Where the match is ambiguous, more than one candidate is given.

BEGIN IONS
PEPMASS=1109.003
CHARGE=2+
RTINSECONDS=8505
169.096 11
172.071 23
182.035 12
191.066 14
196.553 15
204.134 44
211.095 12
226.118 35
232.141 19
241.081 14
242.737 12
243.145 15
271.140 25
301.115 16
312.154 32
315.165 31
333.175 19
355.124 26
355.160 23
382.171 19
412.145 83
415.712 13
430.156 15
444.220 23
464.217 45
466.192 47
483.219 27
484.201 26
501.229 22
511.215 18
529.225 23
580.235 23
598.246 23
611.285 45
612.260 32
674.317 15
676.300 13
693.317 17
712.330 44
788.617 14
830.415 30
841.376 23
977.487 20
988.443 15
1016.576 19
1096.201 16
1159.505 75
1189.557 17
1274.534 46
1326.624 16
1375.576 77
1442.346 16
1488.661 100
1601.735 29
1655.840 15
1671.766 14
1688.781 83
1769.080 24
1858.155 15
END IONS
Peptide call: EENGVSILTDGNFETFMEGK (prob. 99%)
Modified residues: none; Formula: C95H145N23O36S; Monoisotopic mass: 2215.9943 Da; Explained intensity: 60%; Backbone bonds with an ion: 14 of 19; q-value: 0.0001; From protein: Protein disulfide-isomerase A4 (PDIA4, A0A671WKI0); Position in protein: 55-74; Protein's organism: Sparus aurata; Precursor neutral mass: 2215.991 Da
Fragment ions:
- y13, 1488.661
- b4-H2O, 412.145
- y15, 1688.781
- y12, 1375.576
- y10, 1159.505
- y11, 1274.534
- y5, 611.285
- y4, 464.217
- y2, 204.134
- y6, 712.330
- y3-H2O, 315.165
- y14, 1601.735
- b3-H2O, 355.124
- int. NGV, 271.140
- int. NG, 172.071
- y7, 841.376
- b5, 529.225
- b6-H2O, 598.246
- a5, 501.229
- y3, 333.175
- b5-H2O, 511.215
- int. ENG, 301.115
- y8, 988.443
- b4, 430.156
- y15-NH3, 1671.766
- b2-H2O, 241.081

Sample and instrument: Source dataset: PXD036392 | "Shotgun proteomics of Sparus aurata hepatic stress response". Origin (species): Sparus aurata. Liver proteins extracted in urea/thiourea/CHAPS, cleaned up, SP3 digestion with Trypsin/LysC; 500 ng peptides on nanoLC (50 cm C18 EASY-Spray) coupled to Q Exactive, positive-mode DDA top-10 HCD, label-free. Sample details: material: liver; trial: net handling; time: 45 days. Peptides were generated by digestion with trypsin. Instrument | Q Exactive.